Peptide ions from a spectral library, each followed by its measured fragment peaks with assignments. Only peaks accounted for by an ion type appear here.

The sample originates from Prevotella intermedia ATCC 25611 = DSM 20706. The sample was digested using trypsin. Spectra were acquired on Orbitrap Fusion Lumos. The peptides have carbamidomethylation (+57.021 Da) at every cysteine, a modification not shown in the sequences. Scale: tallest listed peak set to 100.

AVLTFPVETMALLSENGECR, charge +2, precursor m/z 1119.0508
1705.784; 100 (y15)
851.330; 33 (y7)
367.233; 27 (b4-H2O)
171.112; 27 (b2)
1148.535; 22 (y10)
197.128; 22 (int PV)
1380.623; 21 (y12)
964.413; 19 (y8)
1279.575; 19 (y11)
1509.662; 18 (y13)
1077.494; 18 (y9)
326.170; 15 (int PVE)
385.244; 14 (b4)
169.133; 14 (int PV-CO)
1853.853; 14 (y16 iso1)
284.196; 13 (b3)
635.255; 12 (y5)
120.080; 12 (F immonium)
344.197; 11 (int FPV)
175.119; 11 (y1)
1688.768; 10 (y15-NH3)
143.117; 10 (a2)
335.149; 10 (y2)
1608.733; 9 (y14)
1852.855; 9 (y16)
215.139; 8 (int LT)
514.302; 8 (b5-H2O)
427.218; 8 (int PVET)
629.298; 6 (int PVETMA)
229.118; 5 (int VE)
362.207; 5 (int LTF)
764.301; 4 (y6)
1687.771; 4 (y15-H2O)
521.212; 4 (y4)
P(correct): 0.99